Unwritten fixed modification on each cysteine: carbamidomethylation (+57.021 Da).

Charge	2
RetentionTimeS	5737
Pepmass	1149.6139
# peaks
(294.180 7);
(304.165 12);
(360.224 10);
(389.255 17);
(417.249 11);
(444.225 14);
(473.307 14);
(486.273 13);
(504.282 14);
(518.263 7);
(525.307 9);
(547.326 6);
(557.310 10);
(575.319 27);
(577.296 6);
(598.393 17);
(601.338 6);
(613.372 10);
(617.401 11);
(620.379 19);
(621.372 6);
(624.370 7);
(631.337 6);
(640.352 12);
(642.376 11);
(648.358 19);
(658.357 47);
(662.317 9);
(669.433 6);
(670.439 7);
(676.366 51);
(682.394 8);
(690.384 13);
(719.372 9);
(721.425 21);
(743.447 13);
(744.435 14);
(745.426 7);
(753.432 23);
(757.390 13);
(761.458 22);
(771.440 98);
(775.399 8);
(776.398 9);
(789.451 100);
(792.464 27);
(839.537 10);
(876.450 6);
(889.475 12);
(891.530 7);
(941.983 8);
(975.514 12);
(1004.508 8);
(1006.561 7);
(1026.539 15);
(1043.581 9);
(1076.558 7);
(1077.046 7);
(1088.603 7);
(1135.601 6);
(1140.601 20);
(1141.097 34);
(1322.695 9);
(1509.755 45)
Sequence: FVGLSATLPNYEDVATFLNVK 99%
Modifications: none | Chemical formula: C107H164N24O32 | Calculated monoisotopic mass: 2297.1943 Da | Precursor mass error: +8.2 ppm | Explained intensity: 63% | Bond coverage: 15 of 20 | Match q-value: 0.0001 | Measured neutral mass: 2297.213 Da | Order not fixed by the main ion series: F1-V2, P9-Y11, N19-K21
Identified fragments: 304.17 is b3, 360.22 is y3, 389.26 is a4, 417.25 is b4, 473.31 is y4, 486.27 is b5-18, 504.28 is b5, 547.33 is a6, 557.31 is b6-18, 575.32 is b6, 620.38 is y5, 658.36 is b7-18, 676.37 is b7, 721.43 is y6, 761.46 is a8, 771.44 is b8-18, 789.45 is b8, 792.46 is y7, 891.53 is y8, 1006.56 is y9, 1026.54 is y19^2+, 1135.60 is y10, 1140.60 is prec-18^2+, 1141.10 is prec-17^2+, 1509.76 is y13
Probable second peptide in the scan: QFLEGSITTSFLDENPLLFK (2+), giving 294.18 is y2, 518.26 is b4, 617.40 is y5, 662.32 is b6, 775.40 is b7, 876.45 is b8, 975.51 is y8, 1088.60 is y9, 1322.70 is y11

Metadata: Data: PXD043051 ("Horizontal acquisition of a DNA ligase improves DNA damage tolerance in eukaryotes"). Organism: Adineta vaga. Experimental condition: material: whole animal soluble protein extract. Peptides were generated by digestion with trypsin. Data were collected on timsTOF Pro.